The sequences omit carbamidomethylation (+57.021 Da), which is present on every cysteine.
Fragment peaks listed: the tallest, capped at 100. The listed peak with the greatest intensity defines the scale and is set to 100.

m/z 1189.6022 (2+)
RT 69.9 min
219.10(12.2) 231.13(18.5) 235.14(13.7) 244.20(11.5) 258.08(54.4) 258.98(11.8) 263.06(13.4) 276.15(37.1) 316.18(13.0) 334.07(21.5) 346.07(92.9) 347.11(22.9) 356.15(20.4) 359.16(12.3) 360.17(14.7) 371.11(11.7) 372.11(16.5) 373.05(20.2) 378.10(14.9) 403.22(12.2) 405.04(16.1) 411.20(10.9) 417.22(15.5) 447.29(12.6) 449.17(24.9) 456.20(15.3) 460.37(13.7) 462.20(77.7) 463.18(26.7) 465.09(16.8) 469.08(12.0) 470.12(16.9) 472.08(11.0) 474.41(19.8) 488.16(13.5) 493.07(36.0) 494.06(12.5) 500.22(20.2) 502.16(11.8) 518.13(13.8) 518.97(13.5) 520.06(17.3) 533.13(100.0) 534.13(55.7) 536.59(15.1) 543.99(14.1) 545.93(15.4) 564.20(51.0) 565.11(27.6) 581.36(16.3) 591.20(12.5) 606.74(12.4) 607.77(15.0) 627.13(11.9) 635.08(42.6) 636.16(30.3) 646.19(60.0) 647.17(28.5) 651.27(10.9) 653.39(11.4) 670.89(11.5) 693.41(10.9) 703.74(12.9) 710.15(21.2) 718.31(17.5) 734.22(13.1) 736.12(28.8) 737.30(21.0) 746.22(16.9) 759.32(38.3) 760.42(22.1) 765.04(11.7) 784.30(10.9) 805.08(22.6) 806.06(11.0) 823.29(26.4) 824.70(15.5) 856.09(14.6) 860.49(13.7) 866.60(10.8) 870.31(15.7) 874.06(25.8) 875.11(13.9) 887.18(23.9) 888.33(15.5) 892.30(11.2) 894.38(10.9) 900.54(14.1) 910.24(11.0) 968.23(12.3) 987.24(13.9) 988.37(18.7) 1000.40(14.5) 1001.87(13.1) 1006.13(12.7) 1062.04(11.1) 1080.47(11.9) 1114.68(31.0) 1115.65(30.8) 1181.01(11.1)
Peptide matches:
1. DDDFAATSSLIQNLQLLAWEK	0.99
Mods: none | Molecular formula: C106H164N26O36 | Precursor mass error: +4.1 ppm | Cleavages seen: 15 of 20 | From protein: Putative NAD(P)H nitroreductase YfhC (yfhC, O31571) | Organism: Bacillus subtilis | Measured neutral mass: 2377.190 Da | Residues whose order the peaks leave open: L10-Q12, L14-Q15, E20-K21
What each peak is: 231.13 -> b2, 276.15 -> y2, 346.07 -> b3, 462.20 -> y3, 463.18 -> y3 M+1, 465.09 -> a4, 493.07 -> b4, 494.06 -> b4 M+1, 533.13 -> y4, 564.20 -> b5, 635.08 -> b6, 646.19 -> y5, 647.17 -> y5 M+1, 718.31 -> b7-18, 736.12 -> b7, 759.32 -> y6, 760.42 -> y6 M+1, 823.29 -> b8, 892.30 -> b9-18, 910.24 -> b9, 1000.40 -> y8, 1114.68 -> y9

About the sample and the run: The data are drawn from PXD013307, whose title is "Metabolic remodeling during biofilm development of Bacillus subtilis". The sample was obtained from Bacillus subtilis subsp. subtilis NCIB 3610 = ATCC 6051 = DSM 10. Sample details: strain: NCIB 3610; material: pellicle biofilm cells; time: 28 h. Proteolytic enzyme: trypsin. Fragmentation by HCD. Fragment tolerance: 0.5 m/z.